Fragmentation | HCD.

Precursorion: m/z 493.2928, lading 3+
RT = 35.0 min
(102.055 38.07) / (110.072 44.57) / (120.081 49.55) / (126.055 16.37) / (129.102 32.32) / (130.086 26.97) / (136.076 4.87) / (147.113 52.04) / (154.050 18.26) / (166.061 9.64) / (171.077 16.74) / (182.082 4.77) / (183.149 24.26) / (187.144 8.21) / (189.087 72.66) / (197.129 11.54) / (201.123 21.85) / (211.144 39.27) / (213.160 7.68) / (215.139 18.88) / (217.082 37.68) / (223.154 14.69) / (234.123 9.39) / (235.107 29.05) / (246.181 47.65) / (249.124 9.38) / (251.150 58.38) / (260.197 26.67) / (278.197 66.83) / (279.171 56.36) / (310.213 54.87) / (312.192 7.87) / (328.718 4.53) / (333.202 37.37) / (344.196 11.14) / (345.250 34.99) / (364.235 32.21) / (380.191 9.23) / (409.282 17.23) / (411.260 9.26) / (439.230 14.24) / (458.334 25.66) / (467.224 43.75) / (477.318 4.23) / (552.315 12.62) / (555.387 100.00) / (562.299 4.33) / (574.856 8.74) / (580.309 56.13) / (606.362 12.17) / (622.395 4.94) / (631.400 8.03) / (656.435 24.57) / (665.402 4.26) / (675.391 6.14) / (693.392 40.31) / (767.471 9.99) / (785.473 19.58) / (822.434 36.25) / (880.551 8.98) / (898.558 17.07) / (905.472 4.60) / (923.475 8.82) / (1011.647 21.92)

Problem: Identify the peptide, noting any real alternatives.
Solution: SELHLLETPLVVK (high, 99%)

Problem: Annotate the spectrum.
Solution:
mz,ion
102.055,Imm-E
110.072,Imm-H
129.102,y1-H2O
130.086,y1-NH3
147.113,y1
183.149,int(PL-CO)
189.087,a2
211.144,int(PL)
213.160,int(LV)
217.082,b2
223.154,int(LH-CO)
246.181,y2
251.150,int(LH)
278.197,y5++
310.213,int(PLV)
312.192,int(TPL)
328.718,y6++
345.250,y3
364.235,int(LHL)
380.191,int(ELH)
409.282,int(PLVV)
411.260,int(TPLV)
439.230,a4
458.334,y4
467.224,b4
477.318,int(LHLL)
552.315,a5
555.387,y5
562.299,b5-H2O
574.856,y10++
580.309,b5
622.395,y11-H2O++
631.400,y11++
656.435,y6
665.402,a6
693.392,b6
767.471,y7-H2O
785.473,y7
822.434,b7
880.551,y8-H2O
898.558,y8
905.472,b8-H2O
923.475,b8
1011.647,y9

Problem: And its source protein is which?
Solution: Protein ELYS (AHCTF1, Q8WYP5), residues 1168 to 1180.

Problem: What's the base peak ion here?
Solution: The peak at m/z 555.387 comes from y5, that is, the last 5 residues (PLVVK), charge 1+.